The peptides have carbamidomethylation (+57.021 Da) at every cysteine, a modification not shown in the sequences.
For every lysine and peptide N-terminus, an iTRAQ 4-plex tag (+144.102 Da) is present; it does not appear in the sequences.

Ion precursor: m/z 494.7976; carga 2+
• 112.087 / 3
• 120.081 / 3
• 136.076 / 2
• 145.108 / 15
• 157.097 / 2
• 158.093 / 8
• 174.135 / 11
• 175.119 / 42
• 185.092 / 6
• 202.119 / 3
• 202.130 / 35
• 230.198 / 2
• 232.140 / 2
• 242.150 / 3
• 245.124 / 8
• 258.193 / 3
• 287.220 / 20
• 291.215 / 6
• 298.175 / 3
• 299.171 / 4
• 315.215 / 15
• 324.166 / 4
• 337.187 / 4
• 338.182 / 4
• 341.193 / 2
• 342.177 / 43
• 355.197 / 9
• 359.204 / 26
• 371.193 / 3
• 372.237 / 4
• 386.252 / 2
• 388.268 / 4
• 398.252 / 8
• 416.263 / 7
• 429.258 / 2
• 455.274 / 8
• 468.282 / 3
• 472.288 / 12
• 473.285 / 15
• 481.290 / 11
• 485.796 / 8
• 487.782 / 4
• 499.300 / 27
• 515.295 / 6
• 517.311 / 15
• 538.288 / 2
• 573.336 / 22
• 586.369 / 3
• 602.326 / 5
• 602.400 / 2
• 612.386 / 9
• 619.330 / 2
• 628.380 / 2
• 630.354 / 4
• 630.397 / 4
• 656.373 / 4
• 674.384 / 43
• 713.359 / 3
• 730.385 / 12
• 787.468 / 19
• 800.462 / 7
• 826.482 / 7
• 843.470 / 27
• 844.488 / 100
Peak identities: 175.119 is y_1 +R; 359.204 is y_3 +PS; 472.288 is y_4 +I; 573.336 is y_5 +T; 674.384 is y_6 +T; 787.468 is y_7 +I; 202.130 is b_1 +G; 315.215 is b_2 +I; 416.263 is b_3 +T; 517.311 is b_4 +T; 630.397 is b_5 +I; 158.093 is y_1-NH3; 245.124 is y_2-NH3; 341.193 is y_3-H2O; 342.177 is y_3-NH3; 656.373 is y_6-H2O; 398.252 is b_3-H2O; 499.300 is b_4-H2O; 612.386 is b_5-H2O; 174.135 is a_1; 287.220 is a_2; 388.268 is a_3; 602.400 is a_5; 485.796 is p-H2O^2+; 157.097 is int PS-CO; 185.092 is int PS; 298.175 is int IPS; 112.087 is imm R-NH3; 145.108 is intact tag
Peptide matches:
1. GITTIPSR [0.99]
Mods: only the fixed ones; Formula: C40[13C]3H77N12[15N]O13; Mass error: -2.9 ppm; Matched intensity: 60%; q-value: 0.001; Protein: Receptor accessory protein 6 (Reep6, D3YTR1); Species: Mus musculus; Stretches of unproven order: P6-S7

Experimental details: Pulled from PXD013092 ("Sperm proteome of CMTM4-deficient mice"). The biological material was derived from Mus musculus. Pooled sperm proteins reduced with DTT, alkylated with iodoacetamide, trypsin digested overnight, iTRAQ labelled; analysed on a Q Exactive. The sample: material: sperm; itraq mix: Cmtm4 knockout and wild type. Peptides were generated by digestion with trypsin. MS used: Q Exactive.